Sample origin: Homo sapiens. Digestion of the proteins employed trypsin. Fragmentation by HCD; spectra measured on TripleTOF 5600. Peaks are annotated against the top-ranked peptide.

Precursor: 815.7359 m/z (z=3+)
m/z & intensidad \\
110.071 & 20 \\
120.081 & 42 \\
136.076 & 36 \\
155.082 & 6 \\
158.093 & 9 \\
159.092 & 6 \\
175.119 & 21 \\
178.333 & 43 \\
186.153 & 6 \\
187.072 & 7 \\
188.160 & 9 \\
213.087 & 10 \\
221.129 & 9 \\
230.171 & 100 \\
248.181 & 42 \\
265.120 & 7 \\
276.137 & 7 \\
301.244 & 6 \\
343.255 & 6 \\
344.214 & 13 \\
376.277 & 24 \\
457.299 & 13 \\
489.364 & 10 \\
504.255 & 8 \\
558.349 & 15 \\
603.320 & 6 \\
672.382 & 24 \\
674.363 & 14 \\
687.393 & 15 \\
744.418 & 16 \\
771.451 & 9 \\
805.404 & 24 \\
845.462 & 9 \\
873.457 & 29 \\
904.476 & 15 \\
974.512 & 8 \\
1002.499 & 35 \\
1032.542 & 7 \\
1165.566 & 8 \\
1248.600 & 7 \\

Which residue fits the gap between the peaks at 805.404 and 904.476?
Spacing 99.072 -> valine (V), residue mass 99.068.

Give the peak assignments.
Imm-F (120.081), Imm-Y (136.076), y1-17 (158.093), y1 (175.119), int. EG (187.072), cleaved tag (230.171), int. YT (265.120), int. FQ (276.137), b1 (344.214), b2 (457.299), y5 (504.255), b3 (558.349), y6 (603.320), y7 (674.363), b4 (687.393), b5 (744.418), y8 (805.404), a6 (845.462), b6 (873.457), y9 (904.476), b7 (1002.499), b8 (1165.566), b9-18 (1248.600)

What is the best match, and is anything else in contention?
(+229.16)-NLTEGEEYTFQVMAVNSAGR - almost certain, 99%

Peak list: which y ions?
y1, y5, y6, y7, y8 and y9.

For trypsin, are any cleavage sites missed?
No missed sites.